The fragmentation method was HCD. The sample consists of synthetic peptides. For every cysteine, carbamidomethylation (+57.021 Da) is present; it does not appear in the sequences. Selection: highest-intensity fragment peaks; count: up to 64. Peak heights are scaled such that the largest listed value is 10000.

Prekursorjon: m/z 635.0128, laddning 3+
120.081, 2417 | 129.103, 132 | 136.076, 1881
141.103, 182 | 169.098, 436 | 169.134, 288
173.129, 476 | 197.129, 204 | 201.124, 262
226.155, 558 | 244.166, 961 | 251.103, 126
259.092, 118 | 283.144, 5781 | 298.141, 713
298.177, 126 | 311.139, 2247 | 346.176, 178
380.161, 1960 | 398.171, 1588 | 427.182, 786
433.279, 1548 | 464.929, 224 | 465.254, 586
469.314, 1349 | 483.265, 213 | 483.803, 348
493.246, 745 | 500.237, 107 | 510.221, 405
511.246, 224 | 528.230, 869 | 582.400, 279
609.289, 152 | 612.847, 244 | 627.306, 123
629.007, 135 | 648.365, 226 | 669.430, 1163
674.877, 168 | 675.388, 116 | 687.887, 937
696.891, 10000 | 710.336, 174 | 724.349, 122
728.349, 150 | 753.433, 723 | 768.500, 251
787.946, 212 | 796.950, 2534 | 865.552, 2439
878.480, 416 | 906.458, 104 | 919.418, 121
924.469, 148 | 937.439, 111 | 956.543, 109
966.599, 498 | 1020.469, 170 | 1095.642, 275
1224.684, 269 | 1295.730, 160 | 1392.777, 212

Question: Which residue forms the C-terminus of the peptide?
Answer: Lysine (K).

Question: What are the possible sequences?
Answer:
#1 FYSLPAEETPVSLPKPK: very strong

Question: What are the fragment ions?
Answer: 244.166 [y2], 469.314 [y4], 582.400 [y5], 669.430 [y6], 768.500 [y7], 865.552 [y8], 433.279 [y8++], 966.599 [y9], 483.803 [y9++], 1095.642 [y10], 1224.684 [y11], 612.847 [y11++], 1295.730 [y12], 648.365 [y12++], 1392.777 [y13], 696.891 [y13++], 753.433 [y14++], 796.950 [y15++], 878.480 [y16++], 311.139 [b2], 398.171 [b3], 937.439 [b8], 129.103 [y1-H2O], 226.155 [y2-H2O], 687.887 [y13-H2O++], 787.946 [y15-H2O++], 380.161 [b3-H2O], 493.246 [b4-H2O], 919.418 [b8-H2O], 1020.469 [b9-H2O], 283.144 [a2], 629.007 [p-H2O+++], 141.103 [int(PA-CO)], 169.098 [int(PA)], 169.134 [int(PV-CO)], 173.129 [int(SL-CO)], 197.129 [int(PV)], 201.124 [int(SL)], 251.103 [int(YS)], 259.092 [int(EE)], 298.141 [int(PAE)], 298.177 [int(SLP)], 427.182 [int(PAEE)], 528.230 [int(PAEET)], 120.081 [immonium F], 136.076 [immonium Y]

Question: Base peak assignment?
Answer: The signal at m/z 696.891 is annotated y13++: the last 13 residues (PAEETPVSLPKPK), charge 2+.